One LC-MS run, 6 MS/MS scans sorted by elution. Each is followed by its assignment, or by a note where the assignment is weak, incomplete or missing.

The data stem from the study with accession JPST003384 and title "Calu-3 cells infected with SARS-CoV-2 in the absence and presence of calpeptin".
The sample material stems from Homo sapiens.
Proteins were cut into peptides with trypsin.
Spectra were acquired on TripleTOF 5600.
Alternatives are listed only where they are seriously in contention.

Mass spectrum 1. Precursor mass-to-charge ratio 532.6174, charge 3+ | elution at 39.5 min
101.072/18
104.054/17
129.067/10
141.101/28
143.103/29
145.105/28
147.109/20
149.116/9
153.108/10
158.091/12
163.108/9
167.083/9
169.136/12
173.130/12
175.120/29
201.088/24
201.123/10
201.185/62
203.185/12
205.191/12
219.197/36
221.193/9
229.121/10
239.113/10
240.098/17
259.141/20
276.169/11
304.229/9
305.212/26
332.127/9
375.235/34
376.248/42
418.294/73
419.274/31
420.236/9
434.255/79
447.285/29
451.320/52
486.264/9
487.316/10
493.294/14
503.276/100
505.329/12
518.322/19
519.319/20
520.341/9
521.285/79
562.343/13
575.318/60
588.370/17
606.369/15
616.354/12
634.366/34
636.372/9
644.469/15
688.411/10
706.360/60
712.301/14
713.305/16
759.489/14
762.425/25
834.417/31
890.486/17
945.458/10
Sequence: (itraq8)-ESLQQMAEVTR
Probability correct: 0.99
Fragment assignments: 101.072: imm Q | 104.054: imm M | 158.091: y1-NH3 | 173.130: SL-CO internal | 175.120: y1 | 201.088: AE internal | 201.123: SL internal | 259.141: y2-NH3 | 276.169: y2 | 305.212: cleaved tag | 332.127: MAE internal | 375.235: y3 | 434.255: b1 | 486.264: y4-H2O | 493.294: a2 | 503.276: b2-H2O | 521.285: b2 | 575.318: y5 | 606.369: a3 | 616.354: b3-H2O | 634.366: b3 | 706.360: y6 | 762.425: b4 | 834.417: y7 | 890.486: b5 | 945.458: y8-NH3

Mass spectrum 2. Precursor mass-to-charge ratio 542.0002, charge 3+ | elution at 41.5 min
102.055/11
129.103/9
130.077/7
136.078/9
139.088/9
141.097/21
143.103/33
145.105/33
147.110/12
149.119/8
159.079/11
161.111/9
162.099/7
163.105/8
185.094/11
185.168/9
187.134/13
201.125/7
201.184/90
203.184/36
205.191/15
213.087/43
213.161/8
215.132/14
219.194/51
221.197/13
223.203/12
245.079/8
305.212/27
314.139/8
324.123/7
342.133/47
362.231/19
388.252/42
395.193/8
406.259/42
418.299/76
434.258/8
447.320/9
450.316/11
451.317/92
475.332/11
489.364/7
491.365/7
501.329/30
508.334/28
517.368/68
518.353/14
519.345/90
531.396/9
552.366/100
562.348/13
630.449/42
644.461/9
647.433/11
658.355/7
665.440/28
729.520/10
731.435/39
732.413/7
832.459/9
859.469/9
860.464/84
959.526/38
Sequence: (itraq8)-TLPDEVLTK(itraq8)
Probability correct: 0.95
Fragment assignments: 102.055: imm E | 305.212: cleaved tag | 406.259: b1 | 451.317: y1 | 501.329: b2-H2O | 519.345: b2 | 552.366: y2 | 647.433: y3-H2O | 665.440: y3 | 731.435: b4 | 860.464: b5 | 959.526: b6

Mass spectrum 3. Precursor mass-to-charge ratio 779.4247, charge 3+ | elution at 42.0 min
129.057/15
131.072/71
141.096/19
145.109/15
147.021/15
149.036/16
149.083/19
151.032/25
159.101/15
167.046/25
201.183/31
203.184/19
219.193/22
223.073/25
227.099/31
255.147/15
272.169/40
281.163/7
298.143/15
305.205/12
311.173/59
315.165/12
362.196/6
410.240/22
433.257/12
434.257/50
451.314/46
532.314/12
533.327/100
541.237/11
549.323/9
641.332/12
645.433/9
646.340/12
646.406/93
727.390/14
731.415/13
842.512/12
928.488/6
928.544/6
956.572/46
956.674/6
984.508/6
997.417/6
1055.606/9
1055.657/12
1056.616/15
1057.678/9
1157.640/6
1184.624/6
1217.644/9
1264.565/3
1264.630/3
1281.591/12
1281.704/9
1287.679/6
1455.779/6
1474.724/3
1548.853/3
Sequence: (itraq8)-EVIPVNVPEAQEEM(ox)K(itraq8)
Probability correct: 0.99
Fragment assignments: 311.173: PVN internal | 410.240: PVNV internal | 434.257: b1 | 451.314: y1 | 533.327: b2 | 646.406: b3 | 727.390: y3 | 842.512: b5 | 956.572: b6 | 984.508: y5 | 1055.657: b7

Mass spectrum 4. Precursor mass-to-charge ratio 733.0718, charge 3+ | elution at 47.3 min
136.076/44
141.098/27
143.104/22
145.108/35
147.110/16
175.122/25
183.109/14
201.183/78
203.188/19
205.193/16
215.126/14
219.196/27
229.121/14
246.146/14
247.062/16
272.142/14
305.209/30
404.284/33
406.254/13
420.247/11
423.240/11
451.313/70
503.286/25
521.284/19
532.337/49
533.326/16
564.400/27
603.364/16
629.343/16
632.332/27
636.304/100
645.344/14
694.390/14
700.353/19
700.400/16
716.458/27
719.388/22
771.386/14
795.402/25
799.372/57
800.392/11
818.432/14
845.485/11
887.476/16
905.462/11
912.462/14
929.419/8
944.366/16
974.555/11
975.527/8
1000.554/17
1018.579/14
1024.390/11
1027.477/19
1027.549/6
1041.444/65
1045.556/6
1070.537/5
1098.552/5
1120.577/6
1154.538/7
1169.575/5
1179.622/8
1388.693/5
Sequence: (itraq8)-VEADVSLPSMQGDLK(itraq8)
Probability correct: 0.75
Fragment assignments: 404.284: b1 | 451.313: y1 | 533.326: b2 | 564.400: y2 | 719.388: b4 | 887.476: b6-H2O | 1000.554: b7-H2O | 1018.579: b7 | 1179.622: y8

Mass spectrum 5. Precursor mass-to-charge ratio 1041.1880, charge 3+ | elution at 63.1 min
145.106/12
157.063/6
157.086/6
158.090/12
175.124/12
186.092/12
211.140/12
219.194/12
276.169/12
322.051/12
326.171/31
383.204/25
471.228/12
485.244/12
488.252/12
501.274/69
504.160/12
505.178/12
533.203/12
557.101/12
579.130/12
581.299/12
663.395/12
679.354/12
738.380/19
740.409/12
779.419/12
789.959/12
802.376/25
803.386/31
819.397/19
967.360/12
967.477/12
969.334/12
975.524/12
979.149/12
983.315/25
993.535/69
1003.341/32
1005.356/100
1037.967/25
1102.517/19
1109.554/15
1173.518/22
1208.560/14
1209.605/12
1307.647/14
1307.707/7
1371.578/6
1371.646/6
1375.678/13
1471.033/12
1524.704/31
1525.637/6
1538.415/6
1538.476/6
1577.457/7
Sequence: (itraq8)-NMITGTAPLDGC(mmts)ILVVAANDGPM(ox)PQTR
Probability correct: 0.90
Fragment assignments: 158.090: y1-NH3 | 276.169: y2 | 322.051: DGC(mmts) internal | 326.171: PLD internal | 501.274: y4 | 738.380: y7-CH4SO | 802.376: y7 | 975.524: b7-H2O | 993.535: b7 | 1173.518: y11 | 1371.646: y13 | 1524.704: b12

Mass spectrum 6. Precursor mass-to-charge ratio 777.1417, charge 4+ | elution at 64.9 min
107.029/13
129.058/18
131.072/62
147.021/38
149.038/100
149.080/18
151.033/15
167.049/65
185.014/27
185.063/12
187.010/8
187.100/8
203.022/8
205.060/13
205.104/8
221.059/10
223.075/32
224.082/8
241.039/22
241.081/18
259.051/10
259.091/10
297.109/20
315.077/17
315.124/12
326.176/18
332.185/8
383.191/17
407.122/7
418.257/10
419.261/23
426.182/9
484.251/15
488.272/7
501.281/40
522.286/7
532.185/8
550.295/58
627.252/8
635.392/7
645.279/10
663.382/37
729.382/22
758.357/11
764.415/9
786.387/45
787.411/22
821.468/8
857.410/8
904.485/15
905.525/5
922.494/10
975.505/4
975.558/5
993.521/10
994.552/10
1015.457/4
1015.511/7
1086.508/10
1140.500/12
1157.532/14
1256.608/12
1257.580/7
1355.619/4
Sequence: (itraq8)-NMITGTAPLDGC(mmts)ILVVAANDGPMPQTR
Probability correct: 0.99
Fragment assignments: 383.191: PLDG internal | 419.261: b1 | 484.251: y4-NH3 | 501.281: y4 | 532.185: PLDGC(mmts) internal | 550.295: b2 | 635.392: a3 | 663.382: b3 | 729.382: y6 | 764.415: b4 | 786.387: y7 | 857.410: y16-NH3 2+ | 904.485: b6-H2O | 922.494: b6 | 975.505: b7-H2O | 993.521: b7 | 1015.457: y9 | 1086.508: y10 | 1140.500: y11-NH3 | 1157.532: y11 | 1256.608: y12